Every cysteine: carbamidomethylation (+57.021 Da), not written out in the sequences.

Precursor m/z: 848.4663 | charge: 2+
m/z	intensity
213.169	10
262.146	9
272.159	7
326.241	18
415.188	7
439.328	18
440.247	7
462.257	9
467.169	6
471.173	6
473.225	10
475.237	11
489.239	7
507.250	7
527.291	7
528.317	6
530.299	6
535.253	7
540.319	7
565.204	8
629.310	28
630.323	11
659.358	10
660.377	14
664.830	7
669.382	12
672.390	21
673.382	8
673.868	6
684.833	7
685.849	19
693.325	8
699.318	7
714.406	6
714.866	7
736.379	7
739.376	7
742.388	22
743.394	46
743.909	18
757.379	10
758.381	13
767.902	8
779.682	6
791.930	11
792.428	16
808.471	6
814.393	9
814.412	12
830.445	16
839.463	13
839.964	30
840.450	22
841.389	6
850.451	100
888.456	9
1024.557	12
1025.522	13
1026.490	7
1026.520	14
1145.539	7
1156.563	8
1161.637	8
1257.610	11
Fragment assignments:
y4 462.257
y6 672.390
y8 888.456
y9 1025.522
y10 1156.563
y11 1257.610
y11²⁺ 629.310
y12²⁺ 685.849
y13²⁺ 742.388
y14²⁺ 791.930
b3 326.241
b4 439.328
b7 808.471
b9 1024.557
b12-H2O²⁺ 659.358
p-H2O²⁺ 839.463
p-NH3²⁺ 839.964
y14²⁺ 13C 792.428
y9 13C 1026.520
Ranking: {"IVLLTMHSEPLTVDK": "secure"}
Error: -5.7 ppm | Share of listed intensity explained: 35% | Bond coverage: 9 of 14 | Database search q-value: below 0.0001

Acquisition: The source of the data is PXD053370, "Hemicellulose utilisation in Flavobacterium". Species: Flavobacterium sp. F52. Experimental condition: strain: DSM2064 (UW101); material: whole cells; medium: minimal A medium with xyloglucan. Protein digestion was performed with trypsin. What were the spectra measured on? Orbitrap Fusion.